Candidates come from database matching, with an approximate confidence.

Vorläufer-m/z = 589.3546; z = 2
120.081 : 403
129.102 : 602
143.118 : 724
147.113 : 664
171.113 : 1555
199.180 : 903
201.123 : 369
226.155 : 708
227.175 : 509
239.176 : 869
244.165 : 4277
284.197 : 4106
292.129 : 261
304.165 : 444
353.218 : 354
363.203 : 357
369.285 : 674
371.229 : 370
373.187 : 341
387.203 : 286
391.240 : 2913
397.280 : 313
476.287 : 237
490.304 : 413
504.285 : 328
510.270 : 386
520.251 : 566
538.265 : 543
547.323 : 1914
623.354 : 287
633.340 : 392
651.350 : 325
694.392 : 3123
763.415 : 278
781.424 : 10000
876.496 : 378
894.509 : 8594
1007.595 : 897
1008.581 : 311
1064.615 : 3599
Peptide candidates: {"LGILSFGVFPK": 0.99}
Molecular formula: C59H92N12O13 | Calculated monoisotopic mass: 1176.6907 Da | Share of listed intensity explained: 84% | Organism: Akkermansia muciniphila
Marked peaks:
120.081 : 403 immonium F
129.102 : 602 y1-H2O
143.118 : 724 a2
147.113 : 664 y1
171.113 : 1555 b2
199.180 : 903 int IL-CO
201.123 : 369 int LS
226.155 : 708 y2-H2O
227.175 : 509 int IL
239.176 : 869 unassigned
244.165 : 4277 y2
284.197 : 4106 b3
292.129 : 261 int SFG
304.165 : 444 int FGV
353.218 : 354 unassigned
363.203 : 357 unassigned
369.285 : 674 a4
371.229 : 370 int GILS
373.187 : 341 unassigned
387.203 : 286 unassigned
391.240 : 2913 unassigned
397.280 : 313 b4
476.287 : 237 unassigned
490.304 : 413 y4
504.285 : 328 unassigned
510.270 : 386 unassigned
520.251 : 566 unassigned
538.265 : 543 unassigned
547.323 : 1914 y5
623.354 : 287 unassigned
633.340 : 392 unassigned
651.350 : 325 unassigned
694.392 : 3123 y6
763.415 : 278 y7-H2O
781.424 : 10000 y7
876.496 : 378 y8-H2O
894.509 : 8594 y8
1007.595 : 897 y9
1008.581 : 311 unassigned
1064.615 : 3599 y10

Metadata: Sample organism: Akkermansia muciniphila ATCC BAA-835. Sample conditions: strain: MucT (ATCC BAA-835); material: cells; medium: basal medium; treatment: vehicle control; time: 12 h. The protease here was trypsin. Instrument: Orbitrap Exploris 480 (fragmentation by HCD).